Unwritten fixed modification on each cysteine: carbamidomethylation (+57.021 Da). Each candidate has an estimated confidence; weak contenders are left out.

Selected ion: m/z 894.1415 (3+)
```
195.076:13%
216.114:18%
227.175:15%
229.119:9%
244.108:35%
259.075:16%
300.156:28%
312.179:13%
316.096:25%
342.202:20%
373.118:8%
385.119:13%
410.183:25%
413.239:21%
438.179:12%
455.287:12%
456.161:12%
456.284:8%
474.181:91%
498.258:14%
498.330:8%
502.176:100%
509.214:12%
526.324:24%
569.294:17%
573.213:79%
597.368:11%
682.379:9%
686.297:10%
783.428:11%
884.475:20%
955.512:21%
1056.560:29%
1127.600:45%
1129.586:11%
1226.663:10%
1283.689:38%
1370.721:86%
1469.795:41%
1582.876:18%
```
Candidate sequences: {"[-17.0265]-QM[+15.9949]GWALADLLLVSGVATATTLAWHR": "confident, 99%"}
Modifications: cyclisation to pyroglutamate on the N-terminus and oxidation on M2; Elemental formula: C122H190N32O34S; Theoretical neutral mass: 2679.3843 Da; Share of listed intensity explained: 88%; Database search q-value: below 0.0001; Neutral mass: 2679.403 Da
Annotation: 195.076 -> b2-CH4SO | 216.114 -> int. GW-CO | 227.175 -> int. LL | 229.119 -> int. DL | 244.108 -> int. GW | 259.075 -> b2 | 300.156 -> int. LAD | 312.179 -> y2 | 316.096 -> b3 | 342.202 -> int. DLL | 413.239 -> int. LADL | 438.179 -> b4-CH4SO | 455.287 -> int. DLLL | 474.181 -> a4 | 498.258 -> y3 | 502.176 -> b4 | 509.214 -> b5-CH4SO | 569.294 -> y4 | 573.213 -> b5 | 682.379 -> y5 | 686.297 -> b6 | 783.428 -> y6 | 884.475 -> y7 | 955.512 -> y8 | 1056.560 -> y9 | 1127.600 -> y10 | 1226.663 -> y11 | 1283.689 -> y12 | 1370.721 -> y13 | 1469.795 -> y14 | 1582.876 -> y15

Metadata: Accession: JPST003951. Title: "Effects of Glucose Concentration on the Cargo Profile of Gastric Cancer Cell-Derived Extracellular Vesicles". The analysed material came from Mus musculus. EVs isolated from conditioned media of GAN-KP cells; proteins analysed by LC-MS/MS on a Q Exactive and searched against SwissProt Mus musculus. Experimental condition: strain: GAN-KP gastric cancer cells; material: extracellular vesicles from conditioned medium. Proteins were proteolysed with trypsin. MS instrument: Q Exactive.